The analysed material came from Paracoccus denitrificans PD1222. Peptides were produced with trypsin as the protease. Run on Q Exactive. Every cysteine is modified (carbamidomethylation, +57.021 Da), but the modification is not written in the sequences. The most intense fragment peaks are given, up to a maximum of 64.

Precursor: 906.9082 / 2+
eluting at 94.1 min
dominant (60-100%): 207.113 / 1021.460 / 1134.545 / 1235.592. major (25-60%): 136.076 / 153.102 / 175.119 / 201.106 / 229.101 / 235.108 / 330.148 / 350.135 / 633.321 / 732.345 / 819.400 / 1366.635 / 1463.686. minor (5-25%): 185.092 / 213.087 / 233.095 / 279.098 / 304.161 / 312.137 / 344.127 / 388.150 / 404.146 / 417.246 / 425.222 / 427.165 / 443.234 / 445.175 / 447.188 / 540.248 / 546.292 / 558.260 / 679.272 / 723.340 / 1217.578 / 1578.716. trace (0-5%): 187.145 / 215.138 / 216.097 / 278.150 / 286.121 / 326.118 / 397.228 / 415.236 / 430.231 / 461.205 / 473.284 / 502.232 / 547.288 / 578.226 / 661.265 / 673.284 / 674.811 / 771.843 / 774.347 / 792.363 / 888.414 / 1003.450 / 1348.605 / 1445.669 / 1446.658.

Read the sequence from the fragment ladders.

In neutral form, the 2+ precursor at m/z 906.9082 has a mass of 1811.802 Da.

Starting from water plus a proton (19.018), the y series reads from the C-terminus:
y1 175.119: +156.101 = R
y2 304.161: +129.042 = E
y3 417.246: +113.085 = L/I
y4 546.292: +129.046 = E
y5 633.321: +87.029 = S
y6 819.400: +186.079 = W
y8 1021.460: +202.060 = tentatively A + M, or D + S, order unknown
y9 1134.545: +113.085 = L/I
y10 1235.592: +101.047 = T
y11 1366.635: +131.043 = M
y12 1463.686: +97.051 = P
y13 1578.716: +115.030 = D
From the last y ion up to MH+: 234.09 = tentatively A + Y, or F + S, or H + P, order unknown

Beginning at a proton (1.007), read the b ions from the N-terminus:
b2 235.108: +234.101 = tentatively A + Y, or F + S, or H + P, order unknown
b3 350.135: +115.027 = D
b4 447.188: +97.053 = P
b5 578.226: +131.038 = M
b6 679.272: +101.046 = T
b7 792.363: +113.091 = L/I

These singly charged ions give only part of the sequence: [gap 234.101]DPMTL[gap 202.060]WSELER. Read L as L or I.

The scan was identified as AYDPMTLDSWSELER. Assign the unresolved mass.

The gap of 234.101 is AY, calculated 234.100.
The gap of 202.060 is DS, calculated 202.059.
The peptide's calculated mass is 1811.804 Da.

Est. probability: 99%
Identified fragments: 175.119 is y1, 304.161 is y2, 417.246 is y3, 546.292 is y4, 633.321 is y5, 819.400 is y6, 1021.460 is y8, 1134.545 is y9, 1235.592 is y10, 1366.635 is y11, 1463.686 is y12, 732.345 is y12++, 1578.716 is y13, 235.108 is b2, 350.135 is b3, 447.188 is b4, 578.226 is b5, 679.272 is b6, 792.363 is b7, 888.414 is y7-H2O, 1003.450 is y8-H2O, 502.232 is y8-H2O++, 1217.578 is y10-H2O, 674.811 is y11-H2O++, 1445.669 is y12-H2O, 1446.658 is y12-NH3, 723.340 is y12-H2O++, 661.265 is b6-H2O, 774.347 is b7-H2O, 207.113 is a2, 185.092 is int(DP-CO), 187.145 is int(TL-CO), 201.106 is int(PM-CO), 213.087 is int(DP), 215.138 is int(TL), 229.101 is int(PM), 233.095 is int(MT), 279.098 is int(YD), 312.137 is int(PMT-H2O), 330.148 is int(PMT), 344.127 is int(DPM), 443.234 is int(PMTL), 445.175 is int(DPMT), 461.205 is int(MTLD), 558.260 is int(PMTLD), 136.076 is Y immonium